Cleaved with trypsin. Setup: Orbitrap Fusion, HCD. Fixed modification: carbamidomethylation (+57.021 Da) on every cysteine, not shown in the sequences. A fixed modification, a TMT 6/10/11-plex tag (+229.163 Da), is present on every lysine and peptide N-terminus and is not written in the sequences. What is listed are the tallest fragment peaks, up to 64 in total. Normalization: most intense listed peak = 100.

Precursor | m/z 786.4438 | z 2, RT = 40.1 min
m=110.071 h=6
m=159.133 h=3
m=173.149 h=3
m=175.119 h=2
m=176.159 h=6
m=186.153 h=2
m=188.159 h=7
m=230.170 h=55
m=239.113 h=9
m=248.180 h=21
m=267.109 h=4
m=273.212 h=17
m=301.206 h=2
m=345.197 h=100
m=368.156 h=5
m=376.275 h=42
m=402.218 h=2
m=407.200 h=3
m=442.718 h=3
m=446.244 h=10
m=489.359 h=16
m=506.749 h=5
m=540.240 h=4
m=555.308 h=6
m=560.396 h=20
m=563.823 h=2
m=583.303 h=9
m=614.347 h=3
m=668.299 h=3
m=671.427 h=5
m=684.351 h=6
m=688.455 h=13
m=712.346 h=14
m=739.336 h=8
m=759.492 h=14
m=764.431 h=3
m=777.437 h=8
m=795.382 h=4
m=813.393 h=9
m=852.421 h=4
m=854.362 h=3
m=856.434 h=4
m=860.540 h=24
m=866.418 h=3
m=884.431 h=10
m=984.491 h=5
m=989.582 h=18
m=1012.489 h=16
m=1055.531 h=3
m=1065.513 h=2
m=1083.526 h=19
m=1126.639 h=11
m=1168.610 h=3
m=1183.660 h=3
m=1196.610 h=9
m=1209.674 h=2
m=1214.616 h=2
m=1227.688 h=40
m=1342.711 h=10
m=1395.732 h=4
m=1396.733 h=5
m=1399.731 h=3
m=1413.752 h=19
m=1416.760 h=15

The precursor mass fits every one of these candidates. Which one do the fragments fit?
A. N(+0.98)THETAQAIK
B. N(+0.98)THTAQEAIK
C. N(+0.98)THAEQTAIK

Option A. b and y ions matched in the spectrum: 23 for A, 16 for B and 15 for C.

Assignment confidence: near certain, 99%
Fragment annotation: {"b1": 345.20, "whole tag": 230.17, "y1": 376.28, "y9": 1227.69, "y6": 860.54, "y3": 560.40, "b8": 1083.53, "y7": 989.58, "b7": 1012.49, "y2": 489.36, "y5": 759.49, "b4": 712.35, "y4": 688.46, "y8": 1126.64, "b2": 446.24, "b6": 884.43, "b9": 1196.61, "internal TH": 239.11, "b5": 813.39, "b3": 583.30, "prec-H2O++": 777.44, "a3": 555.31, "a4": 684.35, "Imm-H": 110.07, "internal THE": 368.16, "a7": 984.49, "y4-NH3": 671.43, "b7++": 506.75, "a6": 856.43, "internal HE": 267.11, "b5-H2O": 795.38, "b6-H2O": 866.42, "y9++": 614.35, "b5++": 407.20, "a8": 1055.53, "b6++": 442.72, "a9": 1168.61, "y9-H2O": 1209.67, "y8++": 563.82, "b8-H2O": 1065.51}